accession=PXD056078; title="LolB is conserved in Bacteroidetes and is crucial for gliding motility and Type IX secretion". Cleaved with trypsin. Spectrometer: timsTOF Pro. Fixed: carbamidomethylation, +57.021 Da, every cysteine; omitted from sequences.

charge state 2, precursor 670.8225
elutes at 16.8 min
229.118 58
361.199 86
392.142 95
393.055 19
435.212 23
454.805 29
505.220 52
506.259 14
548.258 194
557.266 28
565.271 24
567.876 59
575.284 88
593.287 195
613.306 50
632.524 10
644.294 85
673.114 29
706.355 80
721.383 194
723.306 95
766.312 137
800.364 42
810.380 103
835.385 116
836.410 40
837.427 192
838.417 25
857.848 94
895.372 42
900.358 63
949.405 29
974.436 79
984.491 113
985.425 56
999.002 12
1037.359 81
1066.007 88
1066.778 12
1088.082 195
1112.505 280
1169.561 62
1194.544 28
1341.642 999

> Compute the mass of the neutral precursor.
Take the m/z, subtract 1.00728, multiply what remains by 2, and you get 1339.630 Da.

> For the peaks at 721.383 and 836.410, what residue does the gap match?
The gap equals 115.027 and corresponds to aspartate (D), which has a residue mass of 115.027.

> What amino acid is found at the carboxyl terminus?
Lysine, written K.

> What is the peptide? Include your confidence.
DIEFDKSSSNAK
Estimated probability: 0.99

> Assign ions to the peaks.
b2	229.118
y7²⁺	361.199
int(EFD)	392.142
b4	505.220
y5	506.259
y10-NH3²⁺	548.258
y6-H2O	575.284
y6	593.287
y11²⁺	613.306
y7	721.383
b7	835.385
y8	836.410
y10	1112.505
b11	1194.544